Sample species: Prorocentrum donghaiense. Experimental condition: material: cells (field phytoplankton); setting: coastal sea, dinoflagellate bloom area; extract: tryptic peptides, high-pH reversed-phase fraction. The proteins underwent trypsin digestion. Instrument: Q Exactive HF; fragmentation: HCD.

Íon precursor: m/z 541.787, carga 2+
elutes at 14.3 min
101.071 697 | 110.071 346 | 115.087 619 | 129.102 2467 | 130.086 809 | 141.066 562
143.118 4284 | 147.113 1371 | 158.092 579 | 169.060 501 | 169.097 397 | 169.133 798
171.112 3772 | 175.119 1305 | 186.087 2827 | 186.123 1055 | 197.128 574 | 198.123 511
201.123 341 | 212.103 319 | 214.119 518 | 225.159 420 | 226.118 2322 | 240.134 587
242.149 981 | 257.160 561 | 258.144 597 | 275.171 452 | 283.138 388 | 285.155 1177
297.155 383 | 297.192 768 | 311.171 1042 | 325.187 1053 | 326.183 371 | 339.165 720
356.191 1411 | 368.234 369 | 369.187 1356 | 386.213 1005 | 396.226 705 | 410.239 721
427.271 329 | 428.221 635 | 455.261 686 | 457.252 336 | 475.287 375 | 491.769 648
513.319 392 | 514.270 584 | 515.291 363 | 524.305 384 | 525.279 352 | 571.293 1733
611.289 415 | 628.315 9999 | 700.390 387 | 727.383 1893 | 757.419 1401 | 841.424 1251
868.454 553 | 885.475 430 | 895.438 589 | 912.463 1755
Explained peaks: 143.118 [a2]; 158.092 [y1-17]; 169.097 [int(AP)]; 171.112 [b2]; 175.119 [y1]; 186.087 [int(AN)]; 186.123 [int(NV-28)]; 212.103 [int(PN)]; 214.119 [int(NV)]; 226.118 [int(GAP)]; 242.149 [b3]; 283.138 [int(APN)]; 285.155 [int(VAN)]; 339.165 [b4-17]; 356.191 [b4]; 369.187 [y3-17]; 386.213 [y3]; 455.261 [b5]; 457.252 [y4]; 514.270 [y5]; 571.293 [y6]; 611.289 [y7-17]; 628.315 [y7]; 727.383 [y8]; 841.424 [y9]; 895.438 [y10-17]; 912.463 [y10]
Sequence: AVANVGGGAPNR (0.99)
Molecular formula: C44H75N17O15
Calculated monoisotopic mass: 1081.5629 Da
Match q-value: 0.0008
Observed mass: 1081.559 Da
Residues the ladder does not order: A1-V2, P10-N11